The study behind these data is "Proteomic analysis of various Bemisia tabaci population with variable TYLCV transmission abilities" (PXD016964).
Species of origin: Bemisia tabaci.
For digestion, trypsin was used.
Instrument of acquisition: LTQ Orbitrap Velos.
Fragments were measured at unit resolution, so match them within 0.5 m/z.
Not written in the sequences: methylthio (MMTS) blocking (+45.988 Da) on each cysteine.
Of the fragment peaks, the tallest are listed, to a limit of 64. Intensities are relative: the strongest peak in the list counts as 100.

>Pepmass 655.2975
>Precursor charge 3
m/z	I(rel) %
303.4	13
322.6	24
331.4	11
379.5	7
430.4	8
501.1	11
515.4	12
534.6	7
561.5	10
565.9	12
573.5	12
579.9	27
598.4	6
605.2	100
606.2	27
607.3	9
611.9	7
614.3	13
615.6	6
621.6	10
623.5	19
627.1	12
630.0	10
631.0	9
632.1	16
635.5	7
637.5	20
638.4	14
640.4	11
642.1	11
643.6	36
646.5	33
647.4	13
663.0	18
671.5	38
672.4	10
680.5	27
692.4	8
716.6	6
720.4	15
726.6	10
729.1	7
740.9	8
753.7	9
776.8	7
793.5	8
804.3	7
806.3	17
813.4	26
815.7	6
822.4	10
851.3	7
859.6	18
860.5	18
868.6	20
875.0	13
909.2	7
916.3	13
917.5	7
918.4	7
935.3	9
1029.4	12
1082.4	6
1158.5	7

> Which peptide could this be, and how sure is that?
1. DIDYHGTGGIESNPADFR (near certain)

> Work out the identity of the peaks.
303.4 (y5²⁺), 430.4 (b8²⁺), 515.4 (b10²⁺), 579.9 (b11²⁺), 605.2 (y5), 606.2 (y5 13C), 614.3 (b12-H2O²⁺), 623.5 (b12²⁺ or y12-H2O²⁺), 671.5 (b13-H2O²⁺), 680.5 (b13²⁺), 806.3 (y7), 868.6 (y16²⁺), 916.3 (b9), 935.3 (y8), 1029.4 (b10), 1158.5 (b11)

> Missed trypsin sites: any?
No, none.